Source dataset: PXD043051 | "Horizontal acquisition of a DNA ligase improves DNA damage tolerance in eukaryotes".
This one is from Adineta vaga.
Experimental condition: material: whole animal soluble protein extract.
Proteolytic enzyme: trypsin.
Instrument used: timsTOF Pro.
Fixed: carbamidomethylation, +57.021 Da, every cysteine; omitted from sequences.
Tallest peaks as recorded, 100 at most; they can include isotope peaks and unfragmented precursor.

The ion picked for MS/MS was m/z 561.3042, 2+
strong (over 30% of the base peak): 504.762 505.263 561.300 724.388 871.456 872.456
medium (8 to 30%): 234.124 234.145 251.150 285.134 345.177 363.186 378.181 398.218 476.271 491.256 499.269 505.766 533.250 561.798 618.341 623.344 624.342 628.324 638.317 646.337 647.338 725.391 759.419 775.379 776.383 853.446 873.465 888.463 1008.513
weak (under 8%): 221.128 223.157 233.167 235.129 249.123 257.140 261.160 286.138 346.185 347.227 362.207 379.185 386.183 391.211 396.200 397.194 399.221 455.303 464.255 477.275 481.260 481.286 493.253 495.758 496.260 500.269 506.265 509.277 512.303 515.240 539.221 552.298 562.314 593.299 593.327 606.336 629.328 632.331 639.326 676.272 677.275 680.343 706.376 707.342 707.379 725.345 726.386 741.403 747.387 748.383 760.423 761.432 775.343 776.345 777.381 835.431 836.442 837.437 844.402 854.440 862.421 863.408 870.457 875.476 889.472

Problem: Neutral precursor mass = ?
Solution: Using (m/z − 1.00728) × 2, the mass is 1120.594 Da.

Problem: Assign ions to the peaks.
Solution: 234.145 -> y2; 363.186 -> y3; 476.271 -> y4; 623.344 -> y5; 724.388 -> y6; 871.456 -> y7; 1008.513 -> y8; 504.762 -> y8²⁺; 251.150 -> b2; 398.218 -> b3; 499.269 -> b4; 646.337 -> b5; 759.419 -> b6; 888.463 -> b7; 345.177 -> y3-H2O; 706.376 -> y6-H2O; 853.446 -> y7-H2O; 495.758 -> y8-H2O²⁺; 481.260 -> b4-H2O; 628.324 -> b5-H2O; 741.403 -> b6-H2O; 870.457 -> b7-H2O; 223.157 -> a2; 618.341 -> a5; 552.298 -> prec-H2O²⁺; 561.300 -> prec²⁺; 221.128 -> int(FT-CO); 233.167 -> int(FL-CO); 249.123 -> int(FT); 257.140 -> int(HF-CO); 261.160 -> int(FL); 285.134 -> int(HF); 362.207 -> int(TFL); 386.183 -> int(HFT); 509.277 -> int(FTFL); 533.250 -> int(HFTF); 286.138 -> int(HF) M+1; 399.221 -> b3 M+1; 477.275 -> y4 M+1; 496.260 -> y8-H2O²⁺ M+1; 500.269 -> b4 M+1; 505.263 -> y8²⁺ M+1; 505.766 -> y8²⁺ M+2; 506.265 -> y8²⁺ M+3; 561.798 -> prec²⁺ M+1; 624.342 -> y5 M+1; 629.328 -> b5-H2O M+1; 647.338 -> b5 M+1; 707.379 -> y6-H2O M+1; 725.391 -> y6 M+1; 760.423 -> b6 M+1; 761.432 -> b6 M+2; 872.456 -> y7 M+1; 873.465 -> y7 M+2; 889.472 -> b7 M+1

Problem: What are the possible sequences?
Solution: LHFTFLESK
Estimated confidence: 0.99

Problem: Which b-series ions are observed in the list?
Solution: b2, b3, b4, b5, b6 and b7.